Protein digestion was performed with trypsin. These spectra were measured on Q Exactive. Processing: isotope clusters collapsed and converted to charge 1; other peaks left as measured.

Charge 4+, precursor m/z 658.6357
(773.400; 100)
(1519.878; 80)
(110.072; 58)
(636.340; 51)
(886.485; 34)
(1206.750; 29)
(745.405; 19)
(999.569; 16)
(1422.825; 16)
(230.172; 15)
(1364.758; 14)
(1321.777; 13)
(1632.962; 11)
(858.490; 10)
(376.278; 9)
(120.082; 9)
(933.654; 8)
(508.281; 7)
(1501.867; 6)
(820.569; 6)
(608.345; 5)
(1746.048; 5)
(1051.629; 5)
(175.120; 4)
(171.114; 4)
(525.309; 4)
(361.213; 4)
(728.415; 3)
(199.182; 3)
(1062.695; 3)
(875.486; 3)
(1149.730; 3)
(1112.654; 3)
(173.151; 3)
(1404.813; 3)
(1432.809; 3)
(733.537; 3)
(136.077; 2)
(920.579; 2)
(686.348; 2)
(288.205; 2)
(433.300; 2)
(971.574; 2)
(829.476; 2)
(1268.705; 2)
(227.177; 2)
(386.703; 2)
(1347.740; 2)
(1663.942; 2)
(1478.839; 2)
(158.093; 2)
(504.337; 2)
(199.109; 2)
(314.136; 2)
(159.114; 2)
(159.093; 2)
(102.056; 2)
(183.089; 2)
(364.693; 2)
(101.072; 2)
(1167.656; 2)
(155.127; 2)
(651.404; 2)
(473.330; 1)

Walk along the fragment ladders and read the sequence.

The precursor at m/z 658.6357 with charge 4+ has a neutral mass of 2630.514 Da.

With water plus a proton (19.018) as the starting point, the y ladder from the C-terminus reads:
y1 376.278: +357.260 = K(+229.16)
y2 733.537: +357.259 = K(+229.16)
y3 820.569: +87.032 = S
y4 933.654: +113.085 = L/I
y5 1062.695: +129.041 = E
y6 1149.730: +87.035 = S
y7 1206.750: +57.020 = G
y8 1321.777: +115.027 = D
y9 1422.825: +101.048 = T
y10 1519.878: +97.053 = P
y11 1632.962: +113.084 = L/I
y12 1746.048: +113.086 = L/I
Delta mass, final y ion to intact peptide (MH+): 885.47 = a gap that this step does not resolve

Stepping through the b ions from the N-terminus, beginning from a proton (1.007):
b1 361.213: +360.206 = M with the terminal +229.16
b2 508.281: +147.068 = F
b3 636.340: +128.059 = Q
b4 773.400: +137.060 = H
b5 886.485: +113.085 = L/I
b6 999.569: +113.084 = L/I
b7 1112.654: +113.085 = L/I

The peptide that matches is (+229.16)-MFQHILLPTDGSELSK(+229.16)K(+229.16), with a calculated mass of 2630.507 Da. Telling L from I takes more than these masses.

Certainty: 99%
Peak labels: 101.072 immonium Q, 102.056 immonium E, 110.072 immonium H, 120.082 immonium F, 171.114 internal PT-28, 199.109 internal PT, 199.182 internal IL-28, 227.177 internal IL, 230.172 intact tag, 314.136 internal PTD, 361.213 b1, 376.278 y1, 508.281 b2, 608.345 a3, 636.340 b3, 733.537 y2, 745.405 a4, 773.400 b4, 820.569 y3, 858.490 a5, 886.485 b5, 933.654 y4, 971.574 a6, 999.569 b6, 1062.695 y5, 1112.654 b7, 1149.730 y6, 1206.750 y7, 1321.777 y8, 1404.813 y9-18, 1422.825 y9, 1501.867 y10-18, 1519.878 y10, 1632.962 y11, 1746.048 y12